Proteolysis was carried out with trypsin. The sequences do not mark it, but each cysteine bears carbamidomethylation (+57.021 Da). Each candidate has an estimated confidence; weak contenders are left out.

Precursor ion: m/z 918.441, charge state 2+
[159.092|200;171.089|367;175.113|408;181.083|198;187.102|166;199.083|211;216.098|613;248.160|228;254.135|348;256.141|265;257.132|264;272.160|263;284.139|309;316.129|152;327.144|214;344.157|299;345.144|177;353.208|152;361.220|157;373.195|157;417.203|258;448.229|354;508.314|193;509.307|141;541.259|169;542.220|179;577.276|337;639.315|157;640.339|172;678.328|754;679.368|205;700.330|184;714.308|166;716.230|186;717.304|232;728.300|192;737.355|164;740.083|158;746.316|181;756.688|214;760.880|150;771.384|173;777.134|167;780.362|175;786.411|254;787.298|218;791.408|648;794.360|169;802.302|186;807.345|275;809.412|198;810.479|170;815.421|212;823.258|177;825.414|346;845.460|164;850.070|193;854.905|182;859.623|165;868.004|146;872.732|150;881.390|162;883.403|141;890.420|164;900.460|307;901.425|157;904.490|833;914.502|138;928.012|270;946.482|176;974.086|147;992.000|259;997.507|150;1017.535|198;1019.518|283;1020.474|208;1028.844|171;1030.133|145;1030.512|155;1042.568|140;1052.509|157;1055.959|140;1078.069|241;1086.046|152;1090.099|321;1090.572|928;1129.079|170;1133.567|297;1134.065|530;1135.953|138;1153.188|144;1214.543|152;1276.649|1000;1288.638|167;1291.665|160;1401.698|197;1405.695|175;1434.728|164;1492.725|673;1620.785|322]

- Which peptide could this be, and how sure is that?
  SQQSEWWLLTELCR, near certain, 99%

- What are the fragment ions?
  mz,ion
159.092,imm(W)
216.098,b2
344.157,b3
345.144,internal QSE
542.220,b5-H2O
577.276,y4
678.328,y5
728.300,b6-H2O
746.316,b6
791.408,y6
904.490,y7
1090.572,y8
1276.649,y9
1405.695,y10
1492.725,y11
1620.785,y12

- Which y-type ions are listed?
  y4, y5, y6, y7, y8, y9, y10, y11 and y12.

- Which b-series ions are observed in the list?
  b2, b3 and b6.